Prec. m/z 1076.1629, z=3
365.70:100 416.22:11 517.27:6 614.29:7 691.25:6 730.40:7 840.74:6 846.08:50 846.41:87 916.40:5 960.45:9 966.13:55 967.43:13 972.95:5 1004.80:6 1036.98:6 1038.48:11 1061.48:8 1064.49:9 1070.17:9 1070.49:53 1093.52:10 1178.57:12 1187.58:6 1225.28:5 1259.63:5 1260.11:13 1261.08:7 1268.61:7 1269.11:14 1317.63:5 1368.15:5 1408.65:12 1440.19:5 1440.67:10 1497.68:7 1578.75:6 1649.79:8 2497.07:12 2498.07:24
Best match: NTDGSTDYGILQINSRWWC[Carbamidomethyl]NDGRTPGSR
Confidence in the match: 0.60
Other contenders: none found
Measured neutral mass: 3225.467 Da
Ions assigned: 365.70 is y(7)^2, 1070.49 is precursor-NH3^3, 2498.07 is b(21) M+1, 1269.11 is y(21)^2 M+1, 1260.11 is y(21)-NH3^2, 2497.07 is b(21), 1178.57 is y(20)-NH3^2, 416.22 is y(4), 1093.52 is y(18)-NH3^2, 1070.17 is precursor-H2O^3, 1268.61 is y(21)^2, 1497.68 is y(26)-NH3^2, 730.40 is y(7), 1036.98 is y(17)-NH3^2, 691.25 is b(7), 517.27 is y(5), 916.40 is y(15)-NH3^2, 1368.15 is y(23)-NH3^2, 1440.19 is y(25)-NH3^2, 1317.63 is y(22)-NH3^2, 972.95 is y(16)-NH3^2
Looks chimeric with: TVGFVAGLGGEVVTHDEFYR (2+, m/z 1077.04): 614.29 is y(4), 967.43 is y(7), 1408.65 is y(12), 1578.75 is y(14), 1649.79 is y(15)

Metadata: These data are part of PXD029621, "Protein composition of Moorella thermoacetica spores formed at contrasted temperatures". The sample material stems from Moorella thermoacetica ATCC 39073. Recorded for this sample: strain: ATCC 39073; material: spores; treatment: sporulation at 55 °C; medium: meat liver agar; extract: total spore protein extract. Proteolysis was carried out with trypsin. Peptides were fragmented with HCD and the spectra were recorded on Exactive Plus.